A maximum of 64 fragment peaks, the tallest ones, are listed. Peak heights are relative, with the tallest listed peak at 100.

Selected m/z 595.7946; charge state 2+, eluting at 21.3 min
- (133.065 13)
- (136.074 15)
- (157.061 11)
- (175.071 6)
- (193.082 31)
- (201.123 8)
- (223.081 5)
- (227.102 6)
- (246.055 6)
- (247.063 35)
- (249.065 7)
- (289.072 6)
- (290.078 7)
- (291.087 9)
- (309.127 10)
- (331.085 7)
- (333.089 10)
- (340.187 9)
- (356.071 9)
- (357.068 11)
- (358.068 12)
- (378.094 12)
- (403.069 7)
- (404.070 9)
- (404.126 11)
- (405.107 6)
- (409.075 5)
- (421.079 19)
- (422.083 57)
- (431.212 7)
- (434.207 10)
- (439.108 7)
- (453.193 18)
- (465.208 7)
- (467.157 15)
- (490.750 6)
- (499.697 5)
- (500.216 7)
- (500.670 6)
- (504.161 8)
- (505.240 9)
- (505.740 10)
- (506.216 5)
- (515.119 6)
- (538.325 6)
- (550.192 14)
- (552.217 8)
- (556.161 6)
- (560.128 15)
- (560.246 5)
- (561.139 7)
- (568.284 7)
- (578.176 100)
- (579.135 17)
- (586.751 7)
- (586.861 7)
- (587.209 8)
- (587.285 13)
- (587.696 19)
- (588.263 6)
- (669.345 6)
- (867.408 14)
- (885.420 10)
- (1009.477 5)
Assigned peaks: y2 +SS = 193.082, b2 +PE = 227.102, b3 +I = 340.187, b6 +LTD = 669.345, b8 +ES = 885.420, y2-H2O = 175.071, b8-H2O = 867.408, parent-NH3^2+ = 587.285
Sequence: PEILTDESLSS
Confidence: 0.90
PTMs: none; Molecular formula: C50H83N11O22; Calculated mass: 1189.5714 Da; Matched intensity: 12%; Species: Homo sapiens; Neutral mass: 1189.575 Da

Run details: Origin (species): Homo sapiens. Experimental condition: strain: A375; material: melanoma cells; genotype: wild type; extract: MHC class I immunopeptides (mild acid elution); method: Orbitrap Astral, data dependent acquisition. Data were acquired on peptides that had not been treated with a protease. Note that fragmentation was by HCD.